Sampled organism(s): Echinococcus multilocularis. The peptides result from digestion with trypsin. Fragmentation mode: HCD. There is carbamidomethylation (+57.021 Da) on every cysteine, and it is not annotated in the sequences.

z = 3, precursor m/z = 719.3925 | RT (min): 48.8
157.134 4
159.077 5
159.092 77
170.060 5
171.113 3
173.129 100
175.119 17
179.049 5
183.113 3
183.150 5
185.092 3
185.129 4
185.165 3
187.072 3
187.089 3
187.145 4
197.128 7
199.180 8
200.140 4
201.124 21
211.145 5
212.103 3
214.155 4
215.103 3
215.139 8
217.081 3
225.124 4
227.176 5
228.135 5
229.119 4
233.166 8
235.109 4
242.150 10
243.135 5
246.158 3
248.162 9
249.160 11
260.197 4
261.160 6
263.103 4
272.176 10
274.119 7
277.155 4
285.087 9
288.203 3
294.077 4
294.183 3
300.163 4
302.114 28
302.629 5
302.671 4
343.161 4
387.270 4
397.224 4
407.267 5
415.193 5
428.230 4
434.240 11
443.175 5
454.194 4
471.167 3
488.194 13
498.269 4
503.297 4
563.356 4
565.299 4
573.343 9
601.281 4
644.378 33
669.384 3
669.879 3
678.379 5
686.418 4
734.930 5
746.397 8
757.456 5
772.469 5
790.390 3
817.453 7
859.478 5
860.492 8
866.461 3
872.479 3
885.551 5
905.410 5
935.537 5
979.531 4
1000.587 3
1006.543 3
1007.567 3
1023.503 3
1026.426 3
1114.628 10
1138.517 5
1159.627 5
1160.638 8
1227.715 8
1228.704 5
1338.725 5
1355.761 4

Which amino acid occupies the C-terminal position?
Lysine [K].

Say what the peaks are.
a2 173.13 | imm W 159.09 | y5 644.38 | internal WD 302.11 | b2 201.12 | internal WDW 488.19 | y3 434.24 | y9 1114.63 | internal IQ 242.15 | y2 248.16 | y10 1227.72 | internal WD-CO 274.12 | internal PI-CO 183.15 | y6 772.47 | y11 2+ 678.38 | internal PI 211.15 | internal LN 228.14 | y11-NH3 1338.73 | y7 885.55 | y12 2+ 734.93 | internal LND 343.16 | y11 1355.76 | internal LN-CO 200.14 | internal DL 229.12 | internal WDWI 601.28 | internal PIW 397.22 | internal WIQ 428.23 | internal IQ-CO 214.16 | internal PIWT 498.27 | y11-NH3 2+ 669.88 | b2-H2O 183.11 | y11-H2O 2+ 669.38 | y8 1000.59

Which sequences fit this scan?
TVWDWIQLNDLKPIWTK (very strong, 99%)